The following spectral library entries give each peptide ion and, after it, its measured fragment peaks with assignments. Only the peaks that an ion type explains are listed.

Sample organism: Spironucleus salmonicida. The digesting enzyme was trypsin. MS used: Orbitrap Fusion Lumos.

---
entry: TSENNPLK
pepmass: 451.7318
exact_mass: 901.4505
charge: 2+
mz_values: [129.102,130.086,147.113,161.092,183.149,189.086,211.144,260.197,300.118,357.249,454.267,471.292,546.215,585.334,696.368,714.376,783.398,801.408]
intensity_values: [39,10,35,52,7,34,7,9,6,74,6,9,11,50,23,100,11,94]
ann: ["y1-H2O+","y1-NH3+","y1+","a2+","internal PL-CO","b2+","internal PL","y2+","b3-H2O+","y3+","y4-NH3+","y4+","b5+","y5+","y6-H2O+","y6+","y7-H2O+","y7+"]
Reliability: very strong, 99%